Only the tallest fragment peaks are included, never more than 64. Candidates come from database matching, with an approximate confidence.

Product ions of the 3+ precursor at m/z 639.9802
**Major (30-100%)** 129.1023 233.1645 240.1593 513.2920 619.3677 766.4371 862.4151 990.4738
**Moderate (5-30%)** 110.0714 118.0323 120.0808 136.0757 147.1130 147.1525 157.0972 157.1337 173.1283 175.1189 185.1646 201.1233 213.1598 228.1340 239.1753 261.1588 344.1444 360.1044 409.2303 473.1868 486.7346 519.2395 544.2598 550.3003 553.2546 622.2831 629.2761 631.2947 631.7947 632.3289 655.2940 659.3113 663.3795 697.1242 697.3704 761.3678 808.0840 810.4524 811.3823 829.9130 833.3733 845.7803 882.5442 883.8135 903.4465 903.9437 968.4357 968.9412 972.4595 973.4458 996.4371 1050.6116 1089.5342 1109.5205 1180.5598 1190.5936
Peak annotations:
147.1130,y1 +K
519.2395,y4 +NEE
632.3289,y5 +L
761.3678,y6 +E
862.4151,y7 +T
990.4738,y8 +Q
1089.5342,y9 +V
1190.5936,y10 +T
157.0972,b2 +GV
629.2761,b6
972.4595,y8-H2O
973.4458,y8-NH3
486.7346,y8-H2O^2
811.3823,b8-H2O
129.1023,a2
344.1444,int VED
360.1044,int EDD
473.1868,int EDDL
Peptide candidates:
1. GVEDDLVTVQTELNEEK (confident, 99%)
Modifications: none; Matched intensity: 27%; Source protein: Structural maintenance of chromosomes protein 2 (SMC2, P38989); Residues: 865-881; Species: Saccharomyces cerevisiae; Stretches of unproven order: G1-V2, E3-L6, N14-E16

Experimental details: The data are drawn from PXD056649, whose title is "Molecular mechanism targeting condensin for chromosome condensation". Organism of origin: Saccharomyces cerevisiae. Experimental condition: material: recombinant full-length Sgo1 with condensin holo-complex; treatment: BS3 crosslinking; extract: gel band, GluC then trypsin digest. Proteolysis: trypsin. Source instrument: Orbitrap Fusion Lumos.